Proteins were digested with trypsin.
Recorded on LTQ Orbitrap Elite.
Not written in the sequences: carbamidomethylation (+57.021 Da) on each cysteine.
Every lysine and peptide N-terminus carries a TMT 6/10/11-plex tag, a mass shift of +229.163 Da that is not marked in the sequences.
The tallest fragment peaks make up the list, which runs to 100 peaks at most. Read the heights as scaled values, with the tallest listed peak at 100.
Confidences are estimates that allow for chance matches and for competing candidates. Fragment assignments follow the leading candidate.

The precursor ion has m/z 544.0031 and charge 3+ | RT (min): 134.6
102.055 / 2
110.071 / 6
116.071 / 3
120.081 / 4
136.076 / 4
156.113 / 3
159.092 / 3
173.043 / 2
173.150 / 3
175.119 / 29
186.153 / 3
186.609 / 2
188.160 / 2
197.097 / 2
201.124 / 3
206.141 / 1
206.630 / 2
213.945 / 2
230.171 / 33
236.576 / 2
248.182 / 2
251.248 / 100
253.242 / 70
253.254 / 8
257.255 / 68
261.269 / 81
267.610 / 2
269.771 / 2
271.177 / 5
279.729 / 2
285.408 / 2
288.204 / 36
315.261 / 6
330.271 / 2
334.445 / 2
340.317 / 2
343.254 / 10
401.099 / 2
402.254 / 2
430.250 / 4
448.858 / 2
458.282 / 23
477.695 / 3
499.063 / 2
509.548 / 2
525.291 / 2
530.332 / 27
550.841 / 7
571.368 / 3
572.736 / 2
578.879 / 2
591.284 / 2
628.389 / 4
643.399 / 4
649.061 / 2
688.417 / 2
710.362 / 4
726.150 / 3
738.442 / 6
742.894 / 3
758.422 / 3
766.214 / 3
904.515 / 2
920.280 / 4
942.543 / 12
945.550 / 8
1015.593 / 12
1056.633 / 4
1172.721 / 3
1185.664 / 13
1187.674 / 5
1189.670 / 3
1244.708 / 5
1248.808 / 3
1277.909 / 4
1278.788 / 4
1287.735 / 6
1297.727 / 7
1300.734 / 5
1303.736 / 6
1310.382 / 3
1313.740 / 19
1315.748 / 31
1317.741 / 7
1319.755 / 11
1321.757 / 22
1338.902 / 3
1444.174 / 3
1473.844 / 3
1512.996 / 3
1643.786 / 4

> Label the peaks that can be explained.
102.055 -> E immonium, 175.119 -> y1, 230.171 -> intact tag, 271.177 -> y2-NH3, 288.204 -> y2, 315.261 -> a1, 343.254 -> b1, 458.282 -> b2, 530.332 -> y4, 550.841 -> b6^2, 571.368 -> b3, 628.389 -> b4, 1172.721 -> y8, 1287.735 -> y9

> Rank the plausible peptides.
LDLGKDLEIR - high, 99%

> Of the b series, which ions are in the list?
b1, b2, b3, b4 and b6.

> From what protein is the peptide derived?
Heat shock protein 90 (hsp90-2, C0Z203), residues 66 to 75 (other genes whose proteins hold it: 2).

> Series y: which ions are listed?
y1, y2, y4, y8 and y9.

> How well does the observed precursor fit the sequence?
+0.5 ppm, based on a calculated m/z of 544.0028.